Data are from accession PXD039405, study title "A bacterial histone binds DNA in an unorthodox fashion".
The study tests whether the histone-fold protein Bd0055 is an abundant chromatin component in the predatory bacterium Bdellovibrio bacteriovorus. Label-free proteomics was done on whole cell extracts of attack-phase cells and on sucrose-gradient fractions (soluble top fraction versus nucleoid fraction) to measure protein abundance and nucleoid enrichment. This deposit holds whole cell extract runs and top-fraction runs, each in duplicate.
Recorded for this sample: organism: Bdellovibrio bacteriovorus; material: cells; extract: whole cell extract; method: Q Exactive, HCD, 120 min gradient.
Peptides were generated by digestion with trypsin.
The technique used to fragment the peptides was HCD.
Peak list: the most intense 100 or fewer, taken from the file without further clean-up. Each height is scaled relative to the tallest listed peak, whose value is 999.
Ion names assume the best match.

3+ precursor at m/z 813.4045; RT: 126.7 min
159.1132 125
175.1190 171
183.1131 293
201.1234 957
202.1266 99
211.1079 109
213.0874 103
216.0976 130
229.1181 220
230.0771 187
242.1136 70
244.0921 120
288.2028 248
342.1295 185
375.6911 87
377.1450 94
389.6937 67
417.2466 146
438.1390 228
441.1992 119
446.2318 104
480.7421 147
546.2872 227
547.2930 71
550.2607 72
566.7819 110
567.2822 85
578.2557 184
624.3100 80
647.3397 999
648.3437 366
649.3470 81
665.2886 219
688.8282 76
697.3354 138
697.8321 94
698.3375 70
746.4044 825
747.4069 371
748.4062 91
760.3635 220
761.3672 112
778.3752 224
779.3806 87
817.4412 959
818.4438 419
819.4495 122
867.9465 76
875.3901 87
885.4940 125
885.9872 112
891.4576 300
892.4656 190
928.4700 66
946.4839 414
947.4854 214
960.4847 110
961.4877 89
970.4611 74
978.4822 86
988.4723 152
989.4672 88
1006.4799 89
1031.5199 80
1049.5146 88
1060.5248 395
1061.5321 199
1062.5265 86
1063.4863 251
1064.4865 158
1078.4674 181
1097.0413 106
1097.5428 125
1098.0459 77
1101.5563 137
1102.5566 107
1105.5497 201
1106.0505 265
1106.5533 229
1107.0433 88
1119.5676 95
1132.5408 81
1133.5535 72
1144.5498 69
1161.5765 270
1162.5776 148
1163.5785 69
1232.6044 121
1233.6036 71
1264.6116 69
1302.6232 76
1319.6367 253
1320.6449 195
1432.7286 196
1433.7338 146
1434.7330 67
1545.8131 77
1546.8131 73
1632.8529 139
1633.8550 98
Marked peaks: 175.1190: y(1) | 288.2028: y(2) | 417.2466: y(3) | 546.2872: y(4) | 647.3397: y(5) | 746.4044: y(6) | 817.4412: y(7) | 946.4839: y(8) | 1060.5248: y(9) | 1161.5765: y(10) | 1232.6044: y(11) | 1319.6367: y(12) | 1432.7286: y(13) | 1545.8131: y(14) | 1632.8529: y(15) | 1105.5497: y(20) 2+ | 229.1181: b(2) | 441.1992: b(4) | 1006.4799: b(9) | 1119.5676: b(10) | 1132.5408: b(21) 2+ | 928.4700: y(8)-H2O | 1144.5498: y(10)-NH3 | 1302.6232: y(12)-NH3 | 1097.0413: y(20)-NH3 2+ | 211.1079: b(2)-H2O | 875.3901: b(8)-H2O | 988.4723: b(9)-H2O | 1101.5563: b(10)-H2O | 201.1234: a(2) | 978.4822: a(9) | 213.0874: PD internal | 216.0976: TN internal | 244.0921: NE internal | 342.1295: PDE internal | 578.2557: PDEVH internal | 665.2886: PDEVHS internal | 202.1266: a(2) 13C | 547.2930: y(4) 13C | 648.3437: y(5) 13C | 649.3470: y(5) 13C2 | 747.4069: y(6) 13C | 748.4062: y(6) 13C2 | 818.4438: y(7) 13C | 819.4495: y(7) 13C2 | 947.4854: y(8) 13C | 989.4672: b(9)-H2O 13C | 1061.5321: y(9) 13C | 1062.5265: y(9) 13C2 | 1097.5428: y(20)-NH3 2+ 13C | 1098.0459: y(20)-NH3 2+ 13C2 | 1102.5566: b(10)-H2O 13C | 1106.0505: y(20) 2+ 13C | 1106.5533: y(20) 2+ 13C2 | 1162.5776: y(10) 13C | 1163.5785: y(10) 13C2 | 1233.6036: y(11) 13C | 1320.6449: y(12) 13C | 1433.7338: y(13) 13C | 1434.7330: y(13) 13C2 | 1546.8131: y(14) 13C | 1633.8550: y(15) 13C
Call: EVPDEVHSIISATNEAVTEEIR [0.99]
Elemental formula: C103H168N28O40 | Precursor error: -2.3 ppm | Explained intensity: 73% | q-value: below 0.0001 | Observed mass: 2437.192 Da